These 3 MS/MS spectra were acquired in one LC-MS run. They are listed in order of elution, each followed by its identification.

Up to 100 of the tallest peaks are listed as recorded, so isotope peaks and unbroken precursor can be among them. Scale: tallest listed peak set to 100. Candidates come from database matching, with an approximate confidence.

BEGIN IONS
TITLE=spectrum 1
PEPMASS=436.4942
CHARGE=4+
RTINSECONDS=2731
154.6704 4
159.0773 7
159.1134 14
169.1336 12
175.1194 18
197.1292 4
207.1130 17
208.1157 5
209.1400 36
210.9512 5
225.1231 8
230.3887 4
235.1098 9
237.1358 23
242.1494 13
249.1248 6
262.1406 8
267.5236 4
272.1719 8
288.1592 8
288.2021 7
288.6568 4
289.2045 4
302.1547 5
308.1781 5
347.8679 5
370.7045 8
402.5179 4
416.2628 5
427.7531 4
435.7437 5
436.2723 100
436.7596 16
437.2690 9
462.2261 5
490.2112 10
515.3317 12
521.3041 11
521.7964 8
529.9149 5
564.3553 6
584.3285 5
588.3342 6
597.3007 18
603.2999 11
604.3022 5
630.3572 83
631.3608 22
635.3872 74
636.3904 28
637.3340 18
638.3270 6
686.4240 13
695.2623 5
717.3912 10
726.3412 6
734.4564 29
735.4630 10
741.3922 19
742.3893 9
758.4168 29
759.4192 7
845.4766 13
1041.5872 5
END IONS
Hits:
1) SAGHHLVPVKENLVDK, probability 0.90
Neutral mass: 1741.948 Da; Order not shown by the fragments: S1-A2, G3-H5, P8-V9, N12-V14, D15-K16
Peak annotations: 262.1406 y2 +DK | 588.3342 y5 +NLV | 717.3912 y6 +E | 845.4766 y7 +K | 1041.5872 y9 +PV | 521.3041 y9^2+ | 347.8679 y9^3+ | 159.0773 b2 +SA | 490.2112 b5 +GHH | 603.2999 b6 +L | 302.1547 b6^2+ | 462.2261 a5 | 604.3022 b6 M+1

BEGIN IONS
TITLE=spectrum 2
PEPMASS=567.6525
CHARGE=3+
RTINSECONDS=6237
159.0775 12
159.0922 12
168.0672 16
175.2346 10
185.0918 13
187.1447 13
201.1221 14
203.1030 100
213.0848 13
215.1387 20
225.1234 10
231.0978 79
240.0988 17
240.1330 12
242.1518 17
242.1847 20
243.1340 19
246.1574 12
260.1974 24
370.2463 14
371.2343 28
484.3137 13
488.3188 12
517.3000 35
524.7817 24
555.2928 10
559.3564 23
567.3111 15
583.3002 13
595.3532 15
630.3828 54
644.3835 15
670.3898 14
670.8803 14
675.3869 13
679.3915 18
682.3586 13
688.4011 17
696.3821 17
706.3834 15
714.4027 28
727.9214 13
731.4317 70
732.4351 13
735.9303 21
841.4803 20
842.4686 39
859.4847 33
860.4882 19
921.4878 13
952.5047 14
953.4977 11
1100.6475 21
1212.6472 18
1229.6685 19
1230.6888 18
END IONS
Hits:
1) TELKELQQTLEQLK, probability 0.99
Neutral mass: 1699.936 Da; Order not shown by the fragments: T1-E2, E11-Q12, L13-K14
Peak annotations: 260.1974 y2 +LK | 517.3000 y4 +EQ | 630.3828 y5 +L | 731.4317 y6 +T | 859.4847 y7 +Q | 1100.6475 y9 +LQ | 1229.6685 y10 +E | 679.3915 y11^2+ +K | 735.9303 y12^2+ +L | 231.0978 b2 +TE | 714.4027 b6 | 842.4686 b7 +Q | 242.1847 y2-18 | 370.2463 y3-18 | 371.2343 y3-17 | 841.4803 y7-18 | 1212.6472 y10-17 | 670.3898 y11-18^2+ | 670.8803 y11-17^2+ | 213.0848 b2-18 | 583.3002 b5-18 | 952.5047 b8-18 | 203.1030 a2 | 187.1447 internal TL-28 | 215.1387 internal TL | 225.1234 internal EL-18 | 242.1518 internal LQ | 243.1340 internal EL | 484.3137 internal LKEL | 732.4351 y6 M+1 | 860.4882 y7 M+1

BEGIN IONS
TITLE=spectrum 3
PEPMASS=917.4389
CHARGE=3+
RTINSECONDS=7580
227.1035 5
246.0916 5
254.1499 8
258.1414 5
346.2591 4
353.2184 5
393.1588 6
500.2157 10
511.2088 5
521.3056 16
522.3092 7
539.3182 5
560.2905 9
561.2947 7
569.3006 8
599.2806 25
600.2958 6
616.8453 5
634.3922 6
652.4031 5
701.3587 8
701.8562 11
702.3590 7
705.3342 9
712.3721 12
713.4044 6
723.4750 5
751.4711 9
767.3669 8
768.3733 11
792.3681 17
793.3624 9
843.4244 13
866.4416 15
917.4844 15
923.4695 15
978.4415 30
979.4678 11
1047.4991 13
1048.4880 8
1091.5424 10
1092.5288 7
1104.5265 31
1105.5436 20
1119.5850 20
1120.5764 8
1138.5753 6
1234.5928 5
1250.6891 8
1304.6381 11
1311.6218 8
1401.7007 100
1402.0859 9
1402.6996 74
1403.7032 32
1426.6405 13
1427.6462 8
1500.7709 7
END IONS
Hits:
1) MNFYVLPVFNVDGYIWSWTQDR, probability 0.90
Neutral mass: 2749.295 Da; Order not shown by the fragments: M1-N2, Y4-L6, P7-V11, G13-Y14, W18-R22
Peak annotations: 705.3342 y5 | 792.3681 y6 +S | 978.4415 y7 +W | 1091.5424 y8 +I | 1311.6218 y10 +GY | 1426.6405 y11 +D | 246.0916 b2 +MN | 393.1588 b3 +F | 768.3733 b6 +YVL | 1427.6462 y11 M+1

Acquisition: The sample analysed here came from Mus musculus. Proteins were subjected to digestion with trypsin. Run on Orbitrap Exploris 480, fragmented with HCD.